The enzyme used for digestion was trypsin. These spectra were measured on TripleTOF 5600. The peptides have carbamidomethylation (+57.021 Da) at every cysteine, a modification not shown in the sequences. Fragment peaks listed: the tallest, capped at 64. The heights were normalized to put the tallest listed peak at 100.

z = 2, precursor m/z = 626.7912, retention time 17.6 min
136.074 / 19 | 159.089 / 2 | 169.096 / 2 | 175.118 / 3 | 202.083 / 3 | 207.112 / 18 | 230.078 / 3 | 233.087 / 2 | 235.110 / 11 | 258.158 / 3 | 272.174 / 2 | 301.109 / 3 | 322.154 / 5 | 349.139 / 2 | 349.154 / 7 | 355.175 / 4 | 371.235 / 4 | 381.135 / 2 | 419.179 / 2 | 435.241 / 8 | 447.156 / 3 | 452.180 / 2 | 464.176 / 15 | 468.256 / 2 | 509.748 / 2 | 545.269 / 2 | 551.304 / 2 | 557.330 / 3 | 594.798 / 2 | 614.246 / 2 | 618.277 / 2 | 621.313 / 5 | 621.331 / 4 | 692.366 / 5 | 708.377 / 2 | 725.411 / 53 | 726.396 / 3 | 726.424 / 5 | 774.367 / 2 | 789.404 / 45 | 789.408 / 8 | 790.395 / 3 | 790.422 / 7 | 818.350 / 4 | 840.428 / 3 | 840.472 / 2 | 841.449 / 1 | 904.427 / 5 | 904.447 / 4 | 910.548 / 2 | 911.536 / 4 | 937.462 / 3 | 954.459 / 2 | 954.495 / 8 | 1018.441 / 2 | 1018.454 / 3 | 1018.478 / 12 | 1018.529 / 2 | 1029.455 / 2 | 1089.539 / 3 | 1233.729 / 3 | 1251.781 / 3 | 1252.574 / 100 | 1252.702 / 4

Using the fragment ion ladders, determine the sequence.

The precursor ion at m/z 626.7912 carries charge 2+, so its neutral mass is 1251.568 Da.

Beginning at water plus a proton (19.018), read the y ions from the C-terminus:
y1 175.118: +156.100 = R
y2 322.154: +147.036 = M(+15.99)
y3 435.241: +113.087 = L/I
y4 621.313: +186.072 = W
y5 692.366: +71.053 = A
y6 789.408: +97.042 = P
y7 904.427: +115.019 = D
y8 1018.478: +114.051 = N
MH+ minus the last y ion: 234.10 = perhaps A + Y, or F + S, or H + P (order unknown)

b fragments, read from the N-terminus, starting with one proton (1.007):
b2 235.110: +234.103 = perhaps A + Y, or F + S, or H + P (order unknown)
b3 349.154: +114.044 = N
b4 464.176: +115.022 = D
b? 818.350: +354.174 = unidentified residues
Delta (MH+ - H2O - last b): 416.21 = unidentified residues

These singly charged ions give only part of the sequence: <234.103>NDPAWLM[+15.9949]R. Each L may be isoleucine.

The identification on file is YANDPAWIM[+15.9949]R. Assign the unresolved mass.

- YA: calculated 234.100, observed 234.103
Peptide mass: 1251.571 Da (calculated).

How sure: near certain
Peak annotations:
  175.118 y1
  322.154 y2
  435.241 y3
  621.313 y4
  692.366 y5
  789.408 y6
  904.427 y7
  1018.478 y8
  509.748 y8 2+
  1089.539 y9
  545.269 y9 2+
  235.110 b2
  349.154 b3
  464.176 b4
  818.350 b7
  258.158 y2-CH4SO
  371.235 y3-CH4SO
  557.330 y4-CH4SO
  725.411 y6-CH4SO
  840.428 y7-CH4SO
  954.495 y8-CH4SO
  447.156 b4-NH3
  614.246 b6-H2O
  207.112 a2
  594.798 precursor-CH4SO 2+
  618.277 precursor-NH3 2+
  1252.574 precursor
  355.175 internal PAW
  468.256 internal PAWI
  136.074 Y immonium
  726.424 y6-CH4SO M+1
  790.422 y6 M+1